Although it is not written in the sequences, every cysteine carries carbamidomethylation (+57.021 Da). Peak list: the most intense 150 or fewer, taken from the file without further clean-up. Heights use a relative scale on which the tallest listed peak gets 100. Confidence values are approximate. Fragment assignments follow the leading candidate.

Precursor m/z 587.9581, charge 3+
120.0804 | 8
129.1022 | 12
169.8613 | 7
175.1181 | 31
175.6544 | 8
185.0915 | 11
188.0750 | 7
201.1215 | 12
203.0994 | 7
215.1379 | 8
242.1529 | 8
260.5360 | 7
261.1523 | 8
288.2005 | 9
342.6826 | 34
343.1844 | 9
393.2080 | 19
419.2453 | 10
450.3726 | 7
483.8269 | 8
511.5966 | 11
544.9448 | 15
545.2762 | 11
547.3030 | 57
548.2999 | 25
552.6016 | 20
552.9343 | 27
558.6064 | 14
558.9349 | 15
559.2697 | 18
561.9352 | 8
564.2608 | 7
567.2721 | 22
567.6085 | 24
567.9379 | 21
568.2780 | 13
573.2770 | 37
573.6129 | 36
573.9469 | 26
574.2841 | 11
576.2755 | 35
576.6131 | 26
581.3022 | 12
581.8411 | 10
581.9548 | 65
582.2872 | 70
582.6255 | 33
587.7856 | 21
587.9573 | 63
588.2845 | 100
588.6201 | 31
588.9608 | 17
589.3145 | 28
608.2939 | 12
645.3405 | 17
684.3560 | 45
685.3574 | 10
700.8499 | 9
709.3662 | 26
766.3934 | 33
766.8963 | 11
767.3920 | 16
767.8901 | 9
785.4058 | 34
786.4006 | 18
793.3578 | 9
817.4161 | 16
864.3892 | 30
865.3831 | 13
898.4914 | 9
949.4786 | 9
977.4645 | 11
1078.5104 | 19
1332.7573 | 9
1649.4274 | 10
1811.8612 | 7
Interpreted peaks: no assignments
Best match: none found
Precursor neutral mass: 1760.852 Da

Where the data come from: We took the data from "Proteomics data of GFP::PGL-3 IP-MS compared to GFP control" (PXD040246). The sample originates from Caenorhabditis elegans. Immunoprecipitation-mass spectrometry was used to identify protein components of PGL granules in heat-stressed Caenorhabditis elegans embryos. GFP::PGL-3 was pulled down with GFP-Trap beads from extracts of embryos grown at 26 °C and compared with a GFP-only control pull-down. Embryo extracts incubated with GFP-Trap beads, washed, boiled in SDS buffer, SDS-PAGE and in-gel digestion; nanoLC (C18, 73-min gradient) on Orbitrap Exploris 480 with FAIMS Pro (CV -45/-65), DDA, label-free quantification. Sample conditions: material: embryos; treatment: heat stress (26 °C); extract: GFP-Trap immunoprecipitation. For digestion, trypsin was used. Peptides were fragmented with HCD and the spectra were recorded on Orbitrap Exploris 480.